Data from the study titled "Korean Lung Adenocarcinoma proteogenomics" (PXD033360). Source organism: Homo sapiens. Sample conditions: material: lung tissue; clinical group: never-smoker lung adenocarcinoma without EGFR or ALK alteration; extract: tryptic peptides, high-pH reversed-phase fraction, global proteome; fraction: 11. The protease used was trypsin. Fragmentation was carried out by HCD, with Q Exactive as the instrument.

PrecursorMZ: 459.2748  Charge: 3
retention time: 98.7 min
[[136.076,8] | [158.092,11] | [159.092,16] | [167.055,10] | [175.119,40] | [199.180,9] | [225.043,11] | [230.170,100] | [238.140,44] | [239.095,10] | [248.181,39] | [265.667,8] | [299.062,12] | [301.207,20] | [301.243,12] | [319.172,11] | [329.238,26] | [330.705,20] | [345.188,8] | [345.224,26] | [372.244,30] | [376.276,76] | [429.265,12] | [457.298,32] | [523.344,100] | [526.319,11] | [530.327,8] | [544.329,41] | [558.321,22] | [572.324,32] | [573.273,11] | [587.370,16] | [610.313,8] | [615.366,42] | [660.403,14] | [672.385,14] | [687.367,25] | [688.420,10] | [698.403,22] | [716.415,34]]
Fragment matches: y1 +K[TMT6plex] 376.276; y2 +F 523.344; y3 +H 660.403; y3²⁺ 330.705; b1 +[TMT6plex]-V 329.238; b2 +Q 457.298; b3 +S 544.329; b4 +A 615.366; b5 +T 716.415; b3-H2O 526.319; b5-H2O 698.403; a1 301.243; a4 587.370; a5 688.420; intact tag 230.170
Best candidate: [TMT6plex]-VQSATHFK[TMT6plex]
Confidence: 0.99
Other candidates: none in contention
Molecular formula: C57[13C]8H104N14[15N]2O16; Calculated monoisotopic mass: 1374.8025 Da; Error: +0.0 ppm; Intensity explained: 55%; Bond coverage: 7 of 7; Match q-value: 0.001; Precursor neutral mass: 1374.803 Da; Order taken from the database: none